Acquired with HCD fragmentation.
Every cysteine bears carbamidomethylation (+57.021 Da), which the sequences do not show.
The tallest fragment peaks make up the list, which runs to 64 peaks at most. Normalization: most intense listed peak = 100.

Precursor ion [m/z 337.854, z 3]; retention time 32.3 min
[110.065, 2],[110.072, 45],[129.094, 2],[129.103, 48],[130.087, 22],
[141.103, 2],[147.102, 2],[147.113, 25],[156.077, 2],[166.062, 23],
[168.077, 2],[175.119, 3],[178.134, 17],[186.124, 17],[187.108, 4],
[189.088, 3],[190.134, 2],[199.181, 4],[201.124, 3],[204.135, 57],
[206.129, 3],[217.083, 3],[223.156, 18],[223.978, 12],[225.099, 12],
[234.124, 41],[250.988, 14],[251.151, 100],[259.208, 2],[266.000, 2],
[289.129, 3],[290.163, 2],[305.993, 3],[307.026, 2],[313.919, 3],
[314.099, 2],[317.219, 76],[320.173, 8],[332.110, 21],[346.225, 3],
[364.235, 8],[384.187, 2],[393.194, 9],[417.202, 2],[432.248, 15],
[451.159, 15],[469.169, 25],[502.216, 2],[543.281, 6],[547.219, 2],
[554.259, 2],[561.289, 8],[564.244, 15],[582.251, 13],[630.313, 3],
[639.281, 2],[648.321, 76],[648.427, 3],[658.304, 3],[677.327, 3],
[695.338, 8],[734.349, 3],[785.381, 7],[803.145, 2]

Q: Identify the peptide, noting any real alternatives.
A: ILHSEDLGK (almost certain, 99%)

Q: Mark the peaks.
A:
Imm-H	110.07
y1-H2O	129.10
y1-NH3	130.09
y1	147.11
y2-H2O	186.12
y2-NH3	187.11
int(SE-CO)	189.09
a2	199.18
y2	204.14
int(SE)	217.08
int(LH-CO)	223.16
int(HS)	225.10
int(LH)	251.15
int(SED-H2O)	314.10
y3	317.22
int(SED)	332.11
b3-H2O	346.23
b3	364.24
y7-H2O++	384.19
y7++	393.19
y4	432.25
int(HSED)	469.17
y5-H2O	543.28
y5	561.29
y6-H2O	630.31
y6	648.32
b6-H2O	677.33
b6	695.34
y7	785.38

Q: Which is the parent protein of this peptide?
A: SUMO-activating enzyme subunit 2 (UBA2, Q9UBT2), residues 532 to 540.

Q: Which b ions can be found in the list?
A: b3 and b6.

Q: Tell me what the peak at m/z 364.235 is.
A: Assignment for m/z 364.235: b3, i.e. the first 3 residues (ILH), charge 1+.

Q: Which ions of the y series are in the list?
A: y1, y2, y3, y4, y5, y6 and y7.